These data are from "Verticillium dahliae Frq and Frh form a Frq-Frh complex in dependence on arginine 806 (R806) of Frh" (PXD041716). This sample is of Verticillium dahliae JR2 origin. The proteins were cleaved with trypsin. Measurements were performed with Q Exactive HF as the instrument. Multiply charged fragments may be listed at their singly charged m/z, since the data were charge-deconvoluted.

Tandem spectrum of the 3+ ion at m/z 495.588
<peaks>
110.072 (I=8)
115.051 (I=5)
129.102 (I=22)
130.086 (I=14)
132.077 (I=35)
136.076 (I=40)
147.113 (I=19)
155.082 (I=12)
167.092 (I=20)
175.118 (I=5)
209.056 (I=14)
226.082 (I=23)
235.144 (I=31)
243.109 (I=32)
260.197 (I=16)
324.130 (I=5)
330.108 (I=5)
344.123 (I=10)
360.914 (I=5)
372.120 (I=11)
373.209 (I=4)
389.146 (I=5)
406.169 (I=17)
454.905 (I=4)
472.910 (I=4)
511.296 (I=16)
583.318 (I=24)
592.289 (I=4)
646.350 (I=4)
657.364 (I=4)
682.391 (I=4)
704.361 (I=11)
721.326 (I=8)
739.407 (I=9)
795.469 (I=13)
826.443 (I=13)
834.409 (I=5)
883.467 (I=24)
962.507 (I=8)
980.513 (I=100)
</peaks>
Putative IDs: {"NQYVPGSGVGHELK": "99%"}
PTMs: none
Formula: C65H101N19O21
Bonds covered: 10 of 13
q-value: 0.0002
Measured neutral mass: 1483.742 Da
Residues the ladder does not order: N1-Q2, G10-E12
Fragment matches: {"110.072": "Imm-H", "129.102": "y1-H2O", "130.086": "y1-NH3", "136.076": "Imm-Y", "147.113": "y1", "155.082": "int(PG)", "226.082": "b2-NH3", "243.109": "b2", "260.197": "y2", "324.130": "int(GHE)", "389.146": "b3-NH3", "406.169": "b3", "583.318": "y5", "682.391": "y6", "739.407": "y7", "826.443": "y8", "883.467": "y9", "962.507": "y10-H2O", "980.513": "y10"}